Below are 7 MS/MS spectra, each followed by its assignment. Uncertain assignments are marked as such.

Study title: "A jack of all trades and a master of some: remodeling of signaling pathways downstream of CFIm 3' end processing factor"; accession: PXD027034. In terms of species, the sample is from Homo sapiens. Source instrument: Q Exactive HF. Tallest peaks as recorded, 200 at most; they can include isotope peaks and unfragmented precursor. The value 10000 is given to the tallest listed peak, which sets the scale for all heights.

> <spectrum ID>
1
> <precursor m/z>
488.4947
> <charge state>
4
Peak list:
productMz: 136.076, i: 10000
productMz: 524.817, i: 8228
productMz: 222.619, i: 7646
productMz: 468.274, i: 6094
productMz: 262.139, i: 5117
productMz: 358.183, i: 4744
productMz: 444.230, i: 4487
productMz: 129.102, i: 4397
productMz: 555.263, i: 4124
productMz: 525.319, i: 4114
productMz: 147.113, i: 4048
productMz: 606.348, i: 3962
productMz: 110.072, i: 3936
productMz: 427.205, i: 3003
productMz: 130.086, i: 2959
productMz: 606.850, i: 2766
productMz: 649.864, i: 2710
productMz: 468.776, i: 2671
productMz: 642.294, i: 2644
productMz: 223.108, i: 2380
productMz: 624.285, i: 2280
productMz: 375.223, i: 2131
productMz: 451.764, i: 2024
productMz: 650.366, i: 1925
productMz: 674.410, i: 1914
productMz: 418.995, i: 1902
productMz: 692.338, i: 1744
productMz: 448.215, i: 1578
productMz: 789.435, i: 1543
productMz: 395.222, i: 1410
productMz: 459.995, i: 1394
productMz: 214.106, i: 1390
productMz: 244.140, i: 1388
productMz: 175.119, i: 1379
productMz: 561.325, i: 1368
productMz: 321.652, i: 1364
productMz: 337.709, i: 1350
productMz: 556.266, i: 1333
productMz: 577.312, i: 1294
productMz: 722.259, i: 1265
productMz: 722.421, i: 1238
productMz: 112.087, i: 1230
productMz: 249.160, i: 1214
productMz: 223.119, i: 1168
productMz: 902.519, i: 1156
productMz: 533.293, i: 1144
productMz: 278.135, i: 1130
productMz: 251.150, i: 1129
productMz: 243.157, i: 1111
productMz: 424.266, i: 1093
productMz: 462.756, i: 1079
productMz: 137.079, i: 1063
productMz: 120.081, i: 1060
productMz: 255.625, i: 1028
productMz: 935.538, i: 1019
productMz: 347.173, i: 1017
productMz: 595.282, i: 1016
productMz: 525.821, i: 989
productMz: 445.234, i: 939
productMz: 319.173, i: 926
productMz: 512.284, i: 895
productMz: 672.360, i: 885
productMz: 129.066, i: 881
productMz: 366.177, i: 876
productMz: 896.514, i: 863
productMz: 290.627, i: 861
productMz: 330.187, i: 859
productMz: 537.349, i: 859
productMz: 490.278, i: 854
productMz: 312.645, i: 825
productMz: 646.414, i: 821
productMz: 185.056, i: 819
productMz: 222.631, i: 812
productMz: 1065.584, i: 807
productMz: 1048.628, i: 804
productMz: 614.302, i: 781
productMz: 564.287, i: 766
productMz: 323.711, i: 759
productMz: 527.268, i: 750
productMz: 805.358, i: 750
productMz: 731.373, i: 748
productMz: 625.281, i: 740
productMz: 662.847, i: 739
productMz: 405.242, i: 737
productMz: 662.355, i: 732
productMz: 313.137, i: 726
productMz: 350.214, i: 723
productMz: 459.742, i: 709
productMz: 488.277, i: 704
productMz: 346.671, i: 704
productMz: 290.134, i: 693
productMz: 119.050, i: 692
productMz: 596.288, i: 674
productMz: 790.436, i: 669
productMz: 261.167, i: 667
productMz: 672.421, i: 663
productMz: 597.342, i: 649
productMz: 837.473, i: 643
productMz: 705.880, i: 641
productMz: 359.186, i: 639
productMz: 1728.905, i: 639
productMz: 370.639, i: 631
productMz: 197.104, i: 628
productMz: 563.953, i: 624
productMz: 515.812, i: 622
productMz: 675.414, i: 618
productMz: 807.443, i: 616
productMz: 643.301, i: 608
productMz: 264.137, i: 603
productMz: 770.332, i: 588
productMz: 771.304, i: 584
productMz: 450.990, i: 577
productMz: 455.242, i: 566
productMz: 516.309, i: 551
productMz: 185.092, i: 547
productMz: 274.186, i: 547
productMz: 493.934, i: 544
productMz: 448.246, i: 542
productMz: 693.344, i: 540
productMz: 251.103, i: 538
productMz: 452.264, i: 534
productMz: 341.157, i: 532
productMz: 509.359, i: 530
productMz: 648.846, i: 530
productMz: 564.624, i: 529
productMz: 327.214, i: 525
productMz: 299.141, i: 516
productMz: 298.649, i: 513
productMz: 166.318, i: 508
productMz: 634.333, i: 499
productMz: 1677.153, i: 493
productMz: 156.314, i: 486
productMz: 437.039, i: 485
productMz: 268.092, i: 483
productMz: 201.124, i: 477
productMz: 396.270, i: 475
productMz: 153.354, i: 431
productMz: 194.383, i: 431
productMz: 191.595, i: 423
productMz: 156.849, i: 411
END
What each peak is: 147.113: y1, 262.139: y2, 375.223: y3, 512.284: y4, 722.421: y6, 935.538: y8, 468.274: y8²⁺, 1048.628: y9, 524.817: y9²⁺, 350.214: y9³⁺, 606.348: y10²⁺, 649.864: y11²⁺, 244.140: b2, 358.183: b3, 370.639: b6²⁺, 129.102: y1-H2O, 130.086: y1-NH3, 515.812: y9-H2O²⁺, 597.342: y10-H2O²⁺, 341.157: b3-NH3, 427.205: b4-H3PO4, 214.106: b4-H3PO4²⁺, 555.263: b5-H3PO4, 278.135: b5-H3PO4²⁺, 642.294: b6-H3PO4, 722.259: b6-H2O, 321.652: b6-H3PO4²⁺, 805.358: b7-H3PO4, 330.187: a3, 223.108: SY-CO internal, 251.103: SY internal, 251.150: IH internal, 327.214: IGR internal, 366.177: HLD internal, 424.266: IGRP internal, 490.278: YIGR internal, 110.072: H immonium, 112.087: R-NH3 immonium, 136.076: Y immonium, 137.079: Y immonium+i, 359.186: b3+i, 468.776: y8²⁺+i, 516.309: y9-H2O²⁺+i, 525.319: y9²⁺+i, 525.821: y9²⁺+2i, 556.266: b5-H3PO4+i, 606.850: y10²⁺+i, 643.301: b6-H3PO4+i, 650.366: y11²⁺+i
Proposed peptide: RSNS[Phospho]QSYIGRPIHLDK
Confidence: firm
Source protein: Serine/threonine-protein kinase D1 (PRKD1, Q15139)
Taxon: Homo sapiens

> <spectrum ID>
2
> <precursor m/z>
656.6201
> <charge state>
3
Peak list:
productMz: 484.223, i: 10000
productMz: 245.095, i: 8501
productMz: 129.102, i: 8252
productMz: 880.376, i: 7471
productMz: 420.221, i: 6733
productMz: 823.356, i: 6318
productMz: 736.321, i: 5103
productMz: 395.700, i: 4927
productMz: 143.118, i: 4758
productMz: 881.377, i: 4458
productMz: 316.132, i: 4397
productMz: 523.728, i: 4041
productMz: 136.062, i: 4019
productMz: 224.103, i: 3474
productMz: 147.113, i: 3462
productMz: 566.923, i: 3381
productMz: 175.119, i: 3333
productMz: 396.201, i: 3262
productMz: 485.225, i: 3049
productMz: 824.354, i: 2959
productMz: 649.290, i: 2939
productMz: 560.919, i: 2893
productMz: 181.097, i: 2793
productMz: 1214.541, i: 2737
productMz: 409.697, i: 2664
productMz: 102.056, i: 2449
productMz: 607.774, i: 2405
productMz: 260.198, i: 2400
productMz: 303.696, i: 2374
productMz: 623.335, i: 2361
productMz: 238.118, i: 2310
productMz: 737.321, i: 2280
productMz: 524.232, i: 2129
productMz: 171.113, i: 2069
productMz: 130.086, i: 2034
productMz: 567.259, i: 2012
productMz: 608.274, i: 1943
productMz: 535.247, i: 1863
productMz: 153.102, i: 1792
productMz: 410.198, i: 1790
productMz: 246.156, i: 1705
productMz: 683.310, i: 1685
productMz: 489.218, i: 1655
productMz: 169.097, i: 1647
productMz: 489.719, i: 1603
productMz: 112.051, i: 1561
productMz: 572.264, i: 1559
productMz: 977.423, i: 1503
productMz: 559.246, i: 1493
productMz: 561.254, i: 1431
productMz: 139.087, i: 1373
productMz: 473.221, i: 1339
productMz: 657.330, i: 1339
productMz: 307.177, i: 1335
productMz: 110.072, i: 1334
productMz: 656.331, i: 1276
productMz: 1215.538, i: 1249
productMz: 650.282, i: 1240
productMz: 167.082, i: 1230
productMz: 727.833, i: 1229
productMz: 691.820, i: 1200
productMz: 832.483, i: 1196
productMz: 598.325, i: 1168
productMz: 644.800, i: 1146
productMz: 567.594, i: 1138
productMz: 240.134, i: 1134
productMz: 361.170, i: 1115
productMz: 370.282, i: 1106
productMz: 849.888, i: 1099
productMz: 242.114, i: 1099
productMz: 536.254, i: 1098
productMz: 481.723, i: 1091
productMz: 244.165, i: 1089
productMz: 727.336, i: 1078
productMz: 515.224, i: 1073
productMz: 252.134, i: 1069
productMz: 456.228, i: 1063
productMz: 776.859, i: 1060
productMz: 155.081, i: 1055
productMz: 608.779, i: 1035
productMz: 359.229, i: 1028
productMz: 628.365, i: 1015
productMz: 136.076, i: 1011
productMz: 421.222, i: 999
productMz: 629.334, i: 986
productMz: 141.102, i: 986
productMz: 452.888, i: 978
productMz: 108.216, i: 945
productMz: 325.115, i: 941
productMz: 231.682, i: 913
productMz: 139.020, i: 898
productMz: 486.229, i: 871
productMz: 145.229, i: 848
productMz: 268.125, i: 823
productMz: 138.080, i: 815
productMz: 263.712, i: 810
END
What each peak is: -
Proposed peptide: not identified

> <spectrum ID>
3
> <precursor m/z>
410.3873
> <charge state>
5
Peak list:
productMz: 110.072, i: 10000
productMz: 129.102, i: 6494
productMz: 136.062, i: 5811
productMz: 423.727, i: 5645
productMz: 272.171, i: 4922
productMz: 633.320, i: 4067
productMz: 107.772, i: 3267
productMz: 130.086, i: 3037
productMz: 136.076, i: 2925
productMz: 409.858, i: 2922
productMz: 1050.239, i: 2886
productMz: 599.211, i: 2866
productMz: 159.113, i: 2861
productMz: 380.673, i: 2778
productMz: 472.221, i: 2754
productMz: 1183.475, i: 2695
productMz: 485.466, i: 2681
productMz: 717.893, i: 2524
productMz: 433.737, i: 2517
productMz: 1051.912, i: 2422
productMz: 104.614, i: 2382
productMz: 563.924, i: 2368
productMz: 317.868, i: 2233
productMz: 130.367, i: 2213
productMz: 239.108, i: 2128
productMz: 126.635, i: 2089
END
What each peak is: -
Proposed peptide: no peptide assigned

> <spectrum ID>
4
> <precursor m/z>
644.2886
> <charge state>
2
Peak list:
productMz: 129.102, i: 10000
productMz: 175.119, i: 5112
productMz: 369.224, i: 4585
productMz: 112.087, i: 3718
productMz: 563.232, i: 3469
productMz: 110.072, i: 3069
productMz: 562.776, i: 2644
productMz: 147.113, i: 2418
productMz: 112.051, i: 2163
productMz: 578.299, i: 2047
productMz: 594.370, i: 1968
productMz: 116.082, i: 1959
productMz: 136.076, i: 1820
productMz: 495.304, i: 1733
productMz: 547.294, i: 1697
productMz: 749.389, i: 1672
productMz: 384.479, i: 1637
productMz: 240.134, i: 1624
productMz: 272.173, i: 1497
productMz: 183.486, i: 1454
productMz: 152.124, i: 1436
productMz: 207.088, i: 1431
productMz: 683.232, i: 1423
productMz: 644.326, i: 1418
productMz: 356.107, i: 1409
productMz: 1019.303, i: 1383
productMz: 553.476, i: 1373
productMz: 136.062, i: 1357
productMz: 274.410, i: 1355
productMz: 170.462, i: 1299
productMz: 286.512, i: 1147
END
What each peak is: -
Proposed peptide: unknown

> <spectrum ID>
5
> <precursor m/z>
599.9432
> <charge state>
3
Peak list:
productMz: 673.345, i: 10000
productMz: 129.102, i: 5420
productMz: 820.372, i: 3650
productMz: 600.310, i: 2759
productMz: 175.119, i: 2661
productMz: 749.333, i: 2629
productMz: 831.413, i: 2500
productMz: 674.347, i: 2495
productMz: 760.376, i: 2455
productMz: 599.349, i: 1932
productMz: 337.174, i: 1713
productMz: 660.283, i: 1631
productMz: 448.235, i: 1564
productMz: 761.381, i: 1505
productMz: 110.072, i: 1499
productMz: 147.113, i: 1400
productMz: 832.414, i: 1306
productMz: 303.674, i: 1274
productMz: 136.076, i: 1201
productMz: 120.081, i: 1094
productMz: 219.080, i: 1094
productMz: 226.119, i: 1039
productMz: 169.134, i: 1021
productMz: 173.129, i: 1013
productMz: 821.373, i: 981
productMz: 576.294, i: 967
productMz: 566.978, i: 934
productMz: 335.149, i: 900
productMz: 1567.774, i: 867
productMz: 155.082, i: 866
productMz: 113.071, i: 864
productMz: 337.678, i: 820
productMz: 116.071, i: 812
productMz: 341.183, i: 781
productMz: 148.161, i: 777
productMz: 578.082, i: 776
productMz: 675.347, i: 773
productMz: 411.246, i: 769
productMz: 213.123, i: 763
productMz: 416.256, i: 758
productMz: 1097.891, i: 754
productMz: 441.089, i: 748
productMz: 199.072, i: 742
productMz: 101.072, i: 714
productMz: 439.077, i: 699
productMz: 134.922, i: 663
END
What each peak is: -
Proposed peptide: no confident match

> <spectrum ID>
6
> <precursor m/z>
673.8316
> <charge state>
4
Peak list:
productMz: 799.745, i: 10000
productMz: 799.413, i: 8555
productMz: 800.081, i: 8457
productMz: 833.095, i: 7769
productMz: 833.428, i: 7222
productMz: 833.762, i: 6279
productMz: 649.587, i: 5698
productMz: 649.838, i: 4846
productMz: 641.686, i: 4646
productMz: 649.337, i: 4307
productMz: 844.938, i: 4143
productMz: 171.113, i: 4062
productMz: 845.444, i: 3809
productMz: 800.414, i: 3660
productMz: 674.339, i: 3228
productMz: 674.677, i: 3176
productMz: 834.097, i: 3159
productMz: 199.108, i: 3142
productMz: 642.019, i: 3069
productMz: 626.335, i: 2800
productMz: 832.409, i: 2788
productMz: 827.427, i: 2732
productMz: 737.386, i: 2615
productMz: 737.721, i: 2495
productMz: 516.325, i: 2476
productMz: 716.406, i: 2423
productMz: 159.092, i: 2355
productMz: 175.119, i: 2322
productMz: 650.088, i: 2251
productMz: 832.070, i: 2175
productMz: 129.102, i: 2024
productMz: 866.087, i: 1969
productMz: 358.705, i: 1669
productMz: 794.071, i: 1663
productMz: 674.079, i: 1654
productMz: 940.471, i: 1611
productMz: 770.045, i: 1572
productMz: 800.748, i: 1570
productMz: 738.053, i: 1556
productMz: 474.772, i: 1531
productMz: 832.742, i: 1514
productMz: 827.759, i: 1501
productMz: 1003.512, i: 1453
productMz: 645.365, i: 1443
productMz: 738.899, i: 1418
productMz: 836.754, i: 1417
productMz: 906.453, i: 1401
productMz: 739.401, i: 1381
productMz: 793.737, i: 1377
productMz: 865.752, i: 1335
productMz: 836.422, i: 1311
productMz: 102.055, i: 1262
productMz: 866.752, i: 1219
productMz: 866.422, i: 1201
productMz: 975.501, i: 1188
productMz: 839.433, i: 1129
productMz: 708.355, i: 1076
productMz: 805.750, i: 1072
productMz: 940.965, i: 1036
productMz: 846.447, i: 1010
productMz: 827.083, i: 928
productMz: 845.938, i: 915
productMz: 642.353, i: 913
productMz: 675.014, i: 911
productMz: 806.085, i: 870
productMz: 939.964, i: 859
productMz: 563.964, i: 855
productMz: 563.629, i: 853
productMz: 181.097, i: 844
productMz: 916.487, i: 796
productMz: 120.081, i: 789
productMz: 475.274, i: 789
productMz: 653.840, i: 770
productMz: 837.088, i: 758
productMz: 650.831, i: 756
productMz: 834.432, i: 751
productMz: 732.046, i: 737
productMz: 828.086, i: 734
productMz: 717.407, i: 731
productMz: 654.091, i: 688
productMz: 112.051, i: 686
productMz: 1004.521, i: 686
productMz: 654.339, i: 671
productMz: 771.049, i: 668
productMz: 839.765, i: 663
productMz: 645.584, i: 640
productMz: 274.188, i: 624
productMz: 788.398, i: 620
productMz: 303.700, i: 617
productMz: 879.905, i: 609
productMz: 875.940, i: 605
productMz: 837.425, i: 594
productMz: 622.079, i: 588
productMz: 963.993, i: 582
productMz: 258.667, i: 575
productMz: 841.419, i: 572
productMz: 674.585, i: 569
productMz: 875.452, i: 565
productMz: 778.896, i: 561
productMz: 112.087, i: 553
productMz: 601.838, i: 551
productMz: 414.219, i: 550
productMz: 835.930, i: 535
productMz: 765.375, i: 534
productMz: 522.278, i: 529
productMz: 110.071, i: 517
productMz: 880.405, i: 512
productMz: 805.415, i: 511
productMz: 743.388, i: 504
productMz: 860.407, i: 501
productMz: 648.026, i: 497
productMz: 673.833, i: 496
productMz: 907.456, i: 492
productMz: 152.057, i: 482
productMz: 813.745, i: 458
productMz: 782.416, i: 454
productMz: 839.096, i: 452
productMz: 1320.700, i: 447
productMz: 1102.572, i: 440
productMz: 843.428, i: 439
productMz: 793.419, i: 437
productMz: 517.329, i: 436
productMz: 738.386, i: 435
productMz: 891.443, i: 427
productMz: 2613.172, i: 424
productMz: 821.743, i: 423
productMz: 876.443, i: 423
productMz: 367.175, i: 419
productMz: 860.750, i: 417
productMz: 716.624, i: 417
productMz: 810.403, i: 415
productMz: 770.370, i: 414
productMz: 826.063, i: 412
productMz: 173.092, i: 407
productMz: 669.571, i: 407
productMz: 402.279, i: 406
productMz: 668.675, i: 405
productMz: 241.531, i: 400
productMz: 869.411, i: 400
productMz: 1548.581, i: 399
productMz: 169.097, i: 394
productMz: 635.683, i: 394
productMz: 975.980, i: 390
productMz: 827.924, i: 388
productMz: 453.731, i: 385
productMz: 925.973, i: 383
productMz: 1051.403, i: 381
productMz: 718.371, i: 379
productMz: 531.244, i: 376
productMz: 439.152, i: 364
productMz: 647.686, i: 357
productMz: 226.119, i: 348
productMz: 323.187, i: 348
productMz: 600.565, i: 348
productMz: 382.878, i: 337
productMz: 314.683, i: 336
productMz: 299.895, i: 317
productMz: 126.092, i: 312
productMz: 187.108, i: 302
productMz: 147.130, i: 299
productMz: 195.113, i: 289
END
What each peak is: 175.119: y1, 274.188: y2, 402.279: y3, 516.325: y4, 258.667: y4²⁺, 645.365: y5, 323.187: y5²⁺, 716.406: y6, 358.705: y6²⁺, 916.487: y8, 1003.512: y9, 1102.572: y10, 1320.700: y12, 738.899: y13²⁺, 844.938: y15²⁺, 563.629: y15³⁺, 770.045: y21³⁺, 832.070: y22³⁺, 865.752: y23³⁺, 199.108: b2, 827.427: y7-H2O, 414.219: y7-H2O²⁺, 835.930: y15-H2O²⁺, 181.097: b2-H2O, 367.175: b3-H2O, 906.453: b9-H3PO4, 453.731: b9-H3PO4²⁺, 879.905: b16-H2O²⁺, 875.452: b17-H3PO4²⁺, 939.964: b18-H3PO4²⁺, 171.113: a2, 649.337: precursor-H3PO4⁴⁺, 669.571: precursor-NH3⁴⁺, 673.833: precursor⁴⁺, 169.097: PA internal, 187.108: VS internal, 102.055: E immonium, 112.087: R-NH3 immonium, 120.081: F immonium, 159.092: W immonium, 517.329: y4+i, 563.964: y15³⁺+i, 649.587: precursor-H3PO4⁴⁺+i, 649.838: precursor-H3PO4⁴⁺+2i, 650.088: precursor-H3PO4⁴⁺+3i, 717.407: y6+i, 739.401: y13²⁺+i, 770.370: y21³⁺+i, 832.409: y22³⁺+i, 832.742: y22³⁺+2i, 845.444: y15²⁺+i, 845.938: y15²⁺+2i, 846.447: y15²⁺+3i, 866.087: y23³⁺+i, 866.422: y23³⁺+2i, 866.752: y23³⁺+3i, 875.940: b17-H3PO4²⁺+i, 876.443: b17-H3PO4²⁺+2i, 880.405: b16-H2O²⁺+i, 907.456: b9-H3PO4+i, 940.471: b18-H3PO4²⁺+i, 940.965: b18-H3PO4²⁺+2i, 1004.521: y9+i
Proposed peptide: PTWGARPAS[Phospho]PDRFAVSAEAENKVR
Confidence: good
Source protein: Protein KHNYN (KHNYN, O15037)
Taxon: Homo sapiens

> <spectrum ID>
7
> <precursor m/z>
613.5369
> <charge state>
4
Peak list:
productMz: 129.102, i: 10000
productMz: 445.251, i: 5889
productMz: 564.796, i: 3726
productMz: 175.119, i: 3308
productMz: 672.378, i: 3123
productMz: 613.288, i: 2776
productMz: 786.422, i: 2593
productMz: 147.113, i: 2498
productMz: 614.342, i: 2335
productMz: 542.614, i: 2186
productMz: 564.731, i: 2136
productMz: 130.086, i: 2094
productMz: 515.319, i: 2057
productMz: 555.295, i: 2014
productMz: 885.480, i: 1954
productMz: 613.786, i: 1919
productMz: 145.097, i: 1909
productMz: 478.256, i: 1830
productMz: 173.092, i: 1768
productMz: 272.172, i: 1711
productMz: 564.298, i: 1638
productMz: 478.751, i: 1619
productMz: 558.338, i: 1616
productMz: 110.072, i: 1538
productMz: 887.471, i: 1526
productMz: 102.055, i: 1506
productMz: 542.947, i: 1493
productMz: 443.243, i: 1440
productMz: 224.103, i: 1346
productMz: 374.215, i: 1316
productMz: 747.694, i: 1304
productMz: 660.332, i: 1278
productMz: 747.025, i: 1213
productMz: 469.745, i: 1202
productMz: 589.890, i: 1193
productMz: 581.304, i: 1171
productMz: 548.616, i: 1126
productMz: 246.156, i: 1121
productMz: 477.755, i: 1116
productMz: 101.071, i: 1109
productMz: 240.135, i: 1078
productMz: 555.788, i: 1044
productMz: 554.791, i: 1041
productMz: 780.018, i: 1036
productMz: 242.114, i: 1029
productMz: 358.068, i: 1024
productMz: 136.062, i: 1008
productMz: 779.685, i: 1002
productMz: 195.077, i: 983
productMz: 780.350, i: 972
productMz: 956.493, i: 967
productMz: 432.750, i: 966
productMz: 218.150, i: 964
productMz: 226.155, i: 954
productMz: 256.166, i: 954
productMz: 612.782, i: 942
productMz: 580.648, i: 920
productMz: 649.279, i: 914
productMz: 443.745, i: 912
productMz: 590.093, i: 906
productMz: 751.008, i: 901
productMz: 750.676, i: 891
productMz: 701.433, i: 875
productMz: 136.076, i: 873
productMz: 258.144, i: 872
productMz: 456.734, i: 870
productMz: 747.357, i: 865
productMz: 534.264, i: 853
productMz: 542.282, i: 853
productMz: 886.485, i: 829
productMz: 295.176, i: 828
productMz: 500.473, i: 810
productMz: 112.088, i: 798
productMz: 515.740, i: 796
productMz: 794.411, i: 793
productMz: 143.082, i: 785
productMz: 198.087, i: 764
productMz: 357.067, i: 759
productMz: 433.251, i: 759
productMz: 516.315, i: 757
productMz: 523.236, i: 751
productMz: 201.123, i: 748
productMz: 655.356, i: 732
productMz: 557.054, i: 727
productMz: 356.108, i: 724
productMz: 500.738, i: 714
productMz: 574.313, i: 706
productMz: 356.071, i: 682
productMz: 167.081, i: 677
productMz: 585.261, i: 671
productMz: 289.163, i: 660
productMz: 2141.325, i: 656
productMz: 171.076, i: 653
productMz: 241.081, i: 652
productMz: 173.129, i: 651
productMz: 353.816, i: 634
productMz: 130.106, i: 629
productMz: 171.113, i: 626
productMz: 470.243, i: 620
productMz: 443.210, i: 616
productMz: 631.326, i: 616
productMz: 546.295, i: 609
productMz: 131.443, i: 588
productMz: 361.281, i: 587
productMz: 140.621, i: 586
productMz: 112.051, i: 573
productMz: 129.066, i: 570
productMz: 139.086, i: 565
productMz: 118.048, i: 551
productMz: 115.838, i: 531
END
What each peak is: -
Proposed peptide: no peptide assigned